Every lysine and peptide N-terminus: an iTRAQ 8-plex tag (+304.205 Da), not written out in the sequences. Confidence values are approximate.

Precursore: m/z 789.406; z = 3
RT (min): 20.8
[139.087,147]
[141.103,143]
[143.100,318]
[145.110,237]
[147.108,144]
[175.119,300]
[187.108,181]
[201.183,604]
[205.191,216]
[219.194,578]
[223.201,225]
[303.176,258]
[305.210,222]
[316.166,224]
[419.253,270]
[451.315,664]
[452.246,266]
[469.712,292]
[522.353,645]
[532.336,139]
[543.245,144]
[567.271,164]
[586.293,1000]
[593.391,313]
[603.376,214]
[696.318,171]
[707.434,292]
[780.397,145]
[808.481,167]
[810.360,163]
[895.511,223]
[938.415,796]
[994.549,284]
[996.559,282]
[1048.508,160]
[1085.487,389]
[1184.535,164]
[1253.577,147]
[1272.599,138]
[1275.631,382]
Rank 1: M(ox)DENQFVSVTSTNAAK (prob. 99%)
Monoisotopic mass: 2365.2045 Da
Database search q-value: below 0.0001
Taxon: Acanthochromis polyacanthus
Observed mass: 2365.196 Da
Peak annotations:
- 187.108: VS internal
- 305.210: tag ion
- 451.315: y1
- 452.246: b1
- 522.353: y2
- 567.271: b2
- 593.391: y3
- 696.318: b3
- 707.434: y4
- 808.481: y5
- 810.360: b4
- 895.511: y6
- 938.415: b5
- 996.559: y7
- 1085.487: b6
- 1253.577: b8-H2O

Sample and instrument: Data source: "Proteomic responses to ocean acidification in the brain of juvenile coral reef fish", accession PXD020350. The sample was obtained from Acanthochromis polyacanthus. Experimental condition: material: whole brain; time: juvenile, 5 weeks old; extract: protein, tryptic peptides, SCX fractionated; mixed channels: control and elevated CO2 (short-term, long-term, inter-generational) for sensitive and tolerant parental phenotypes. Proteins were proteolysed with trypsin. Recorded on Q Exactive HF.